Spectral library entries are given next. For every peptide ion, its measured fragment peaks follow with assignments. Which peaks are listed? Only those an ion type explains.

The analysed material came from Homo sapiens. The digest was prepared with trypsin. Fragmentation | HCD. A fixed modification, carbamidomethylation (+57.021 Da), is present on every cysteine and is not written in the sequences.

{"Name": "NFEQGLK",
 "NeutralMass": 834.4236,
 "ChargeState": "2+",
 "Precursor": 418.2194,
 "mz": [721.384, 704.362, 574.323, 556.312, 445.278, 428.253, 409.710, 361.199, 317.218, 262.119, 260.198, 234.125, 147.113, 130.087, 129.103, 120.081],
 "int": [0.28, 0.37, 1.00, 0.18, 0.28, 0.08, 0.06, 0.08, 0.32, 0.15, 0.06, 0.67, 0.32, 0.14, 0.16, 0.22],
 "annotation": ["y6", "y6-NH3", "y5", "y5-H2O", "y4", "y4-NH3", "precursor-NH3++", "y6++", "y3", "b2", "y2", "a2", "y1", "y1-NH3", "y1-H2O", "imm. F"]}
Reliability: high, 99%

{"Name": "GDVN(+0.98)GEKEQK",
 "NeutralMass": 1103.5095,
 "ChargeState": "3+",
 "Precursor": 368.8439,
 "mz": [833.400, 816.375, 815.390, 718.373, 661.352, 532.309, 515.282, 514.298, 466.738, 444.209, 430.193, 417.203, 408.690, 408.199, 404.214, 387.188, 386.204, 359.690, 322.174, 302.099, 275.172, 266.658, 258.145, 257.161, 215.103, 187.108, 187.071, 173.056, 159.077, 147.113, 145.061, 130.086, 129.102],
 "int": [0.73, 0.12, 0.08, 0.38, 0.10, 0.25, 0.07, 0.06, 0.10, 0.08, 0.09, 1.00, 0.26, 0.17, 0.19, 0.06, 0.24, 0.47, 0.08, 0.12, 0.19, 0.04, 0.35, 0.16, 0.11, 0.89, 0.05, 0.41, 0.06, 0.30, 0.39, 0.22, 0.83],
 "annotation": ["y7", "y7-NH3", "y7-H2O", "y6", "y5", "y4", "y4-NH3", "y4-H2O", "y8++", "internal GEKE", "internal N(+0.98)GEK", "y7++", "y7-NH3++", "y7-H2O++", "y3", "y3-NH3", "y3-H2O", "y6++", "y5-H2O++", "internal N(+0.98)GE", "y2", "y4++", "y2-NH3", "y2-H2O", "internal DV", "internal DV-CO", "internal GE", "b2", "internal GE-CO", "y1", "a2", "y1-NH3", "y1-H2O"]}
Reliability: high, 99%

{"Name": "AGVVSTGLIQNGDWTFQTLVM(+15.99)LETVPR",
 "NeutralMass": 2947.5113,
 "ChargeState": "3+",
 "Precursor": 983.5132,
 "mz": [1481.749, 1449.778, 1302.712, 1212.626, 1174.655, 1110.652, 1073.606, 960.516, 926.521, 896.526, 861.453, 798.473, 714.412, 685.391, 601.329, 472.290, 454.272, 377.180, 327.201, 299.208, 272.174, 228.135, 175.120, 159.092, 120.081],
 "int": [0.19, 0.29, 0.48, 0.22, 0.57, 0.12, 0.40, 0.82, 0.15, 0.23, 0.58, 0.25, 0.27, 0.30, 0.34, 0.37, 0.18, 0.14, 0.26, 0.17, 1.00, 0.51, 0.12, 0.29, 0.39],
 "annotation": ["b15-H2O", "y12", "y11", "b13", "y10", "y10-CH4SO", "y9", "y8", "b10", "y8-CH4SO", "y7", "b9", "y6", "b8", "y5", "y4", "y4-H2O", "internal TFQ", "b4", "a4", "y2", "b3", "y1", "imm. W", "imm. F"]}
Reliability: high, 99%